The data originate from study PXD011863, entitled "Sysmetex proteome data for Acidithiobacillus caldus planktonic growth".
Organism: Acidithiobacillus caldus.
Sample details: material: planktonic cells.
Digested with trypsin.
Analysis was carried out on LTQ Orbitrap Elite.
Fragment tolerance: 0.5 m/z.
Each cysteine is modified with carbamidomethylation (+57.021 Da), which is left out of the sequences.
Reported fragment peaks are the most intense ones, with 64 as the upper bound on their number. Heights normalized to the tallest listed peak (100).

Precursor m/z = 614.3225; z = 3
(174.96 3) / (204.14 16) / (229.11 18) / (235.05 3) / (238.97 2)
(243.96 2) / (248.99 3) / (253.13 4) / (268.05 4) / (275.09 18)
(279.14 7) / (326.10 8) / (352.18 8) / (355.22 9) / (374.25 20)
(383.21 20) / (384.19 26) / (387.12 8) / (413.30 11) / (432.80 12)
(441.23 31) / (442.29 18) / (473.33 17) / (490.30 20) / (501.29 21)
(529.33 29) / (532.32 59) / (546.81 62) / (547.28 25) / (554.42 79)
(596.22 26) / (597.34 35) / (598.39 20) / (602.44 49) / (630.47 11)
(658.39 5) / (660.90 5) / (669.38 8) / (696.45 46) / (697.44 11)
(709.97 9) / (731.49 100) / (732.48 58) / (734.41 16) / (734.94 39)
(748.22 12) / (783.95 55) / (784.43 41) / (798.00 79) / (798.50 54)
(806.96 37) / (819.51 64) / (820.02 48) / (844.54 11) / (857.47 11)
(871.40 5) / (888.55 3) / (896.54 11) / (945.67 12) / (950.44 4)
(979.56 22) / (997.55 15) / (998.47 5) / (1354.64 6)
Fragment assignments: 204.14 y2, 229.11 b2, 275.09 y3, 326.10 b3, 374.25 y4, 473.33 y9^2, 490.30 b9-H2O^2, 546.81 b10-H2O^2, 602.44 y6, 696.45 b6, 697.44 b6 isotope, 731.49 y7, 732.48 y7 isotope, 734.41 b13^2, 783.95 b14^2, 806.96 y15^2, 819.51 b15^2, 844.54 y8, 896.54 b8, 945.67 y9, 979.56 b9-H2O, 997.55 b9, 998.47 b9 isotope, 1354.64 b12
Sequence: IDPEQLAETLEDLVAGK, probability 99%
Mods: none; Elemental formula: C80H133N19O30; Share of listed intensity explained: 47%; Bond coverage: 11 of 16; Source protein: Quinolinate synthase (nadA, A0A1E7YMU8); Position in protein: 323-339; Organism: Acidithiobacillus caldus